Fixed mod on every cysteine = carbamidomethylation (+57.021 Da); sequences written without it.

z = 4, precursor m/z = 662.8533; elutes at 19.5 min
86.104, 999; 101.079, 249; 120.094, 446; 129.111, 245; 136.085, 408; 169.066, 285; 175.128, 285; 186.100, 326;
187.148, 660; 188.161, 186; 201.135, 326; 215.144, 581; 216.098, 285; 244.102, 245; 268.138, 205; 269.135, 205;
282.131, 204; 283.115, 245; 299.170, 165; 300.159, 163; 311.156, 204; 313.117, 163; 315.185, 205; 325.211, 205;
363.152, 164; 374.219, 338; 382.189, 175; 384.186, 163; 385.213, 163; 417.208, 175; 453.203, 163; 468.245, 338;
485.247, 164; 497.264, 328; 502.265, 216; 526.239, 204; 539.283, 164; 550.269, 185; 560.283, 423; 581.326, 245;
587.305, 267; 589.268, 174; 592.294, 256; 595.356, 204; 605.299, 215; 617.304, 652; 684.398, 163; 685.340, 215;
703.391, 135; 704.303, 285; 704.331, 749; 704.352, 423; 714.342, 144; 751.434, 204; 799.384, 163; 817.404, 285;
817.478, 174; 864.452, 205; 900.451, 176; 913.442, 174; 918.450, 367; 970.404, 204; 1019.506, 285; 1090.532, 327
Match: TLIDVGLGYITLGQNATTLSGGEAQR
Confidence: high
Chemical formula: C114H190N32O40 | Precursor mass error: +0.9 ppm | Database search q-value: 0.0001 | From protein: UvrABC system protein A (uvrA, Q9ZLD6) | Residues: 809-834 | Order not shown by the fragments: T1-N15, G22-E23, A24-R26
Matched peaks: 129.11 (R immonium); 299.17 (LGQ internal); 374.22 (y3); 485.25 (y4-H2O); 560.28 (y5); 581.33 (b6-H2O); 617.30 (y6); 704.33 (y7); 751.43 (b8-H2O); 817.40 (y8); 900.45 (y9-H2O); 918.45 (y9); 1019.51 (y10); 1090.53 (y11)

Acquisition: The study profiles the whole proteomes of 7 Helicobacter pylori strains by LC-MS/MS. It searches the data against a non-redundant tryptic peptide database built from 52 sequenced H. pylori genomes, so that strains without a sequenced genome can also be analysed. Strains are clustered by proteome profile and compared with genome-based clustering, and phosphorylation sites are identified. Recorded for this sample: organism: Helicobacter pylori. Proteins were proteolysed with trypsin.